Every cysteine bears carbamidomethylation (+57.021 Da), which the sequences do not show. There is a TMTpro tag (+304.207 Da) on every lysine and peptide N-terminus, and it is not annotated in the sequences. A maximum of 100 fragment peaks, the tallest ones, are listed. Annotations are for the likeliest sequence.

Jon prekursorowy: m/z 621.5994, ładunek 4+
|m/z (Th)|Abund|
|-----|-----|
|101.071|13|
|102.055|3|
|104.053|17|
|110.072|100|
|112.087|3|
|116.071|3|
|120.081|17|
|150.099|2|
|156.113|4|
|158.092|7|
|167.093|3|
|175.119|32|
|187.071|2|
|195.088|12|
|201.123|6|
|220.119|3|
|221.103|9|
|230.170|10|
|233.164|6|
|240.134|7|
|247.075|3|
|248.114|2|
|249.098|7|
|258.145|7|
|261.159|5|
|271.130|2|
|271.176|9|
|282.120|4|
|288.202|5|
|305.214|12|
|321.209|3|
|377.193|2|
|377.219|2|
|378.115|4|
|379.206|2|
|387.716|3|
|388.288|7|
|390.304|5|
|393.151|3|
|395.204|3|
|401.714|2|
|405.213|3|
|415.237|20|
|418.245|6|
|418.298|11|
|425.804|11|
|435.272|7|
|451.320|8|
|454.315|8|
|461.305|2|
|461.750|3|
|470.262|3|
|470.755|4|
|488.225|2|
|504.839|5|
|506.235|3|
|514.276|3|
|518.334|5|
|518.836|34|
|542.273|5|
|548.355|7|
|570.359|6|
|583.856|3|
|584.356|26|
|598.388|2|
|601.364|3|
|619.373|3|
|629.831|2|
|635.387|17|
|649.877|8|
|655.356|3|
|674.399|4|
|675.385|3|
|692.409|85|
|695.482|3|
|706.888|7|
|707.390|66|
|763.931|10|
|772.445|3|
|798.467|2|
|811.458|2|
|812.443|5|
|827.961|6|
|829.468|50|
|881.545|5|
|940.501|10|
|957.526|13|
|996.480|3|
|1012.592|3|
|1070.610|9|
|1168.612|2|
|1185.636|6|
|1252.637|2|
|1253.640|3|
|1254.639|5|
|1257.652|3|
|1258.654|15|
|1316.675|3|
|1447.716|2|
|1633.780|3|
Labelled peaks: 101.071: Q immonium | 102.055: E immonium | 104.053: M immonium | 110.072: H immonium | 112.087: R-NH3 immonium | 120.081: F immonium | 158.092: y1-NH3 | 167.093: internal-HG-CO | 175.119: y1 | 187.071: internal-GE | 195.088: internal-HG | 201.123: internal-SL | 233.164: internal-LF-CO | 240.134: internal-GSL-H2O | 247.075: internal-MD | 258.145: internal-GSL | 261.159: internal-LF | 271.176: y2-NH3 | 282.120: internal-HGS | 288.202: y2 | 305.214: whole tag | 378.115: internal-MMD | 379.206: internal-LQH | 390.304: a1 | 395.204: internal-HGSL | 405.213: internal-GSLF | 415.237: y7²⁺ | 418.245: y3-NH3 | 418.298: b1 | 425.804: b2²⁺ | 435.272: y3 | 454.315: b3²⁺ | 470.262: y8-H2O²⁺ | 470.755: y8-NH3²⁺ | 518.836: b4²⁺ | 548.355: y4 | 584.356: b5²⁺ | 601.364: internal-KGE-H2O | 619.373: internal-KGE | 635.387: y5 | 649.877: b6²⁺ | 674.399: y6-H2O | 675.385: y6-NH3 | 692.409: y6 | 707.390: b7²⁺ | 763.931: b8²⁺ | 811.458: y7-H2O | 812.443: y7-NH3 | 827.961: b9²⁺ | 829.468: y7 | 940.501: y8-NH3 | 957.526: y8 | 1070.610: y9 | 1168.612: y10-NH3 | 1185.636: y10 | 1316.675: y11 | 1447.716: y12 | 1633.780: y14
Top hit: LKGEMMDLQHGSLFLR
Match probability: 99%
Lower-ranked matches: none
Molecular formula: C98[13C]14H185N25[15N]4O29S2
Precursor error: -0.0 ppm
Explained intensity: 81%
Protein match: L-lactate dehydrogenase A chain (LDHA, P00338)
Neutral mass: 2482.368 Da
Residues whose order the peaks leave open: none

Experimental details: Organism(s): Homo sapiens. Sample conditions: strain: PC3; fraction: 18. Enzyme: trypsin. MS instrument: Q Exactive | fragmentation: HCD.